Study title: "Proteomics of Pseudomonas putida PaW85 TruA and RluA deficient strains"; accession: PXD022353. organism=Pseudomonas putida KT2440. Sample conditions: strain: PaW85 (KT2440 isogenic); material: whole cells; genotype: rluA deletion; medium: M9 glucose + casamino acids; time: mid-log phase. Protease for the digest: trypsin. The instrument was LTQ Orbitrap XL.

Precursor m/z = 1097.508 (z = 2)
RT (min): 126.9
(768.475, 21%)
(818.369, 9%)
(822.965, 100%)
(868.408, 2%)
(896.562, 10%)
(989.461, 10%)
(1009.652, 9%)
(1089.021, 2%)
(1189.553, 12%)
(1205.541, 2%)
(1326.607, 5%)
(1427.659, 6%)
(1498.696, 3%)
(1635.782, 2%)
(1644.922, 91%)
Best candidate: WC(cam)LVHATHAEPDEVTAMAR (confidence 90%)
Modified residues: carbamidomethylation on C2
Calculated monoisotopic mass: 2193.0095 Da
Share of listed intensity explained: 18%
Source protein: Formimidoylglutamate deiminase (hutF, Q88CZ3)
Residues: 266-284
Precursor neutral mass: 2193.001 Da
Residues the ladder does not order: W1-V4, A9-E10, P11-R19
Identified fragments: [(989.461, "y9"), (1189.553, "y11 +AE"), (1326.607, "y12 +H"), (1427.659, "y13 +T"), (1498.696, "y14 +A"), (1635.782, "y15 +H"), (818.369, "y15^2"), (868.408, "b7"), (1205.541, "b10 +HAE")]